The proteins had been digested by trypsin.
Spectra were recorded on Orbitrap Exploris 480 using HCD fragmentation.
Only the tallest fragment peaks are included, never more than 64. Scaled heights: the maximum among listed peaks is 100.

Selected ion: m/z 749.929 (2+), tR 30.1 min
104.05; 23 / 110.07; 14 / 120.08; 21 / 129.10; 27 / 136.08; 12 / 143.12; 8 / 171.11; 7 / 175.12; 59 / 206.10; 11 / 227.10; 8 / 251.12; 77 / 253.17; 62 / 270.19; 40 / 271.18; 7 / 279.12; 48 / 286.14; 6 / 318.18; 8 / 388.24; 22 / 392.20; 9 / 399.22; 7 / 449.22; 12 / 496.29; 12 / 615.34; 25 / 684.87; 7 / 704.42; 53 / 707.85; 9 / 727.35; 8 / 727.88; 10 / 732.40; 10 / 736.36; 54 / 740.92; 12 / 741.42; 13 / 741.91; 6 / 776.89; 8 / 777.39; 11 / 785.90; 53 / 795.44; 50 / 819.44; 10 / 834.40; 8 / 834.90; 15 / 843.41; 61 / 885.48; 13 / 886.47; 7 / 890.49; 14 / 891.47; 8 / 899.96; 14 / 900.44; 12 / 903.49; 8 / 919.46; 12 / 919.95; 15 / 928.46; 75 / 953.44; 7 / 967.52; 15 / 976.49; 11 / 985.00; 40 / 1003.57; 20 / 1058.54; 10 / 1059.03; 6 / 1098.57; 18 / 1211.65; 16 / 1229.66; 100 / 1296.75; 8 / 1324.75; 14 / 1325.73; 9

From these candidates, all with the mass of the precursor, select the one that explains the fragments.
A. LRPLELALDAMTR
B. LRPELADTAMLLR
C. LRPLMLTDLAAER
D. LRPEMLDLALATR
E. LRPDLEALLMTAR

B.

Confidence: 99%
Annotation: 175.12 y1 | 704.42 y6 | 819.44 y7 | 890.49 y8 | 1003.57 y9 | 1229.66 y11 | 615.34 y11²⁺ | 270.19 b2 | 496.29 b4 | 795.44 b7 | 967.52 b9 | 1098.57 b10 | 1211.65 b11 | 1324.75 b12 | 271.18 y2-NH3 | 684.87 y12-NH3²⁺ | 253.17 b2-NH3 | 740.92 prec-H2O²⁺ | 741.42 prec-NH3²⁺ | 227.10 PE internal | 104.05 Imm-M